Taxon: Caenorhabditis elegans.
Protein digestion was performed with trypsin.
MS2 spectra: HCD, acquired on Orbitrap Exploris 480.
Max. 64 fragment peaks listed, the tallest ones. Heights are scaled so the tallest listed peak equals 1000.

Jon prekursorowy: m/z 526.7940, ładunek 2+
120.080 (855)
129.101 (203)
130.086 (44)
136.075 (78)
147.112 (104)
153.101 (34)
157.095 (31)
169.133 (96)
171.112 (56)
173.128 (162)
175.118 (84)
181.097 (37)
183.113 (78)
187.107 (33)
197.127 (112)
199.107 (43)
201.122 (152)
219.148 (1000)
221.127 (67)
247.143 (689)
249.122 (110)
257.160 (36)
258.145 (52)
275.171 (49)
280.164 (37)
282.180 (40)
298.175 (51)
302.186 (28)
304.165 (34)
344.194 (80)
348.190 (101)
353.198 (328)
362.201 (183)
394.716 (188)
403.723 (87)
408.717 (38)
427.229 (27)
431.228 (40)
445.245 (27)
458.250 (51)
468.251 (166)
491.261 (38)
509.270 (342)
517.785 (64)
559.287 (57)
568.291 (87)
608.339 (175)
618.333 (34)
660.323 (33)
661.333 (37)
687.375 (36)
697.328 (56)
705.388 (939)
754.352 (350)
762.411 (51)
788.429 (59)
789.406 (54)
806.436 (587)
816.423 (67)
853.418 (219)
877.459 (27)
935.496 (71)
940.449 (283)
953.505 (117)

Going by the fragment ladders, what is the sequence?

The neutral mass calculated from the precursor m/z 526.7940 and charge 2+ is 1051.573 Da.

y ladder, starting at 19.018 for water plus a proton, read from the C-terminus:
y1 147.112: +128.094 = K
y2 275.171: +128.059 = Q
y3 362.201: +87.030 = S
y4 509.270: +147.069 = F
y5 608.339: +99.069 = V
y6 705.388: +97.049 = P
y7 806.436: +101.048 = T
y8 953.505: +147.069 = F
From the end of the y ladder to the whole peptide (MH+): 99.08 = V

From a start of one proton (1.007), the b ions read from the N-terminal end:
b2 247.143: +246.136 = tentatively F + V, order unknown
b3 348.190: +101.047 = T
b4 445.245: +97.055 = P

matched_peptide = VFTPVFSQK; calculated_mass = 1051.570 Da.

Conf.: 99%
Assigned peaks: a2 219.148, y6 705.388, imm F 120.080, b2 247.143, y7 806.436, y4 509.270, y6^2 353.198, y1-H2O 129.101, y7-H2O^2 394.716, y3 362.201, y5 608.339, y8-H2O^2 468.251, y8 953.505, int. PV 197.127, int. FT 249.122, y1 147.112, b3 348.190, int. PV-CO 169.133, y7^2 403.723, y3-H2O 344.194, y8-H2O 935.496, int. FT-CO 221.127, precursor-H2O^2 517.785, y7-H2O 788.429, int. PVFSQ 559.287, int. TP-CO 171.112, y7-NH3 789.406, y2-NH3 258.145, int. TPV 298.175, y2 275.171, y1-NH3 130.086, int. TP 199.107, int. PVFS 431.228, y4-H2O 491.261, int. TPV-H2O 280.164, int. TP-H2O 181.097, y2-H2O 257.160, y6-H2O 687.375, b4-H2O 427.229, b4 445.245